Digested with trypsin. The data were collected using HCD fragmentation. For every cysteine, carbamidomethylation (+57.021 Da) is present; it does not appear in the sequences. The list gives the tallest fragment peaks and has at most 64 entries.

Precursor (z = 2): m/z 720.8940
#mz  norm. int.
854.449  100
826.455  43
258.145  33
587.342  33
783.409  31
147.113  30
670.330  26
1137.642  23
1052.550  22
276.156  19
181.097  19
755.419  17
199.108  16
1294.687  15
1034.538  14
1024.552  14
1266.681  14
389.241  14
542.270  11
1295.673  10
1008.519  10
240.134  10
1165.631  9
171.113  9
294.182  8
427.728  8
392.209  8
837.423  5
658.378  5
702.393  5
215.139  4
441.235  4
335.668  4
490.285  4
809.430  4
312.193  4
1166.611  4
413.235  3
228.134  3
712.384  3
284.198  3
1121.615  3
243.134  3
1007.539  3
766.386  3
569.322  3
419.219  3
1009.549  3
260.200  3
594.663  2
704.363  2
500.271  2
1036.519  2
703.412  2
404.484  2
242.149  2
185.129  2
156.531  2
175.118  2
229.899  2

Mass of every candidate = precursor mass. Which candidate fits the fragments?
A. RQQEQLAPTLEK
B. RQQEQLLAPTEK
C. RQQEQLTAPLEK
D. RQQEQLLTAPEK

A, which is RQQEQLAPTLEK. b and y ions matched: 15 for A, 9 for B, 11 for C and 9 for D.

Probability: 99%
Assigned peaks: [(147.113, "y1"), (171.113, "internal PT-CO"), (181.097, "internal PT-H2O"), (185.129, "internal LA"), (199.108, "internal PT"), (215.139, "internal TL"), (242.149, "internal QL"), (243.134, "internal LE"), (258.145, "y2-H2O"), (276.156, "y2"), (294.182, "internal PTL-H2O"), (312.193, "internal PTL"), (389.241, "y3"), (392.209, "b6(2+)"), (419.219, "b7-NH3(2+)"), (427.728, "b7(2+)"), (441.235, "internal PTLE"), (490.285, "y4"), (542.270, "b4"), (587.342, "y5"), (658.378, "y6"), (670.330, "b5"), (712.384, "precursor-NH3(2+)"), (755.419, "a6"), (766.386, "b6-NH3"), (783.409, "b6"), (826.455, "a7"), (837.423, "b7-NH3"), (854.449, "b7"), (1024.552, "a9"), (1034.538, "b9-H2O"), (1052.550, "b9"), (1137.642, "a10"), (1165.631, "b10"), (1266.681, "y11-H2O"), (1294.687, "b11")]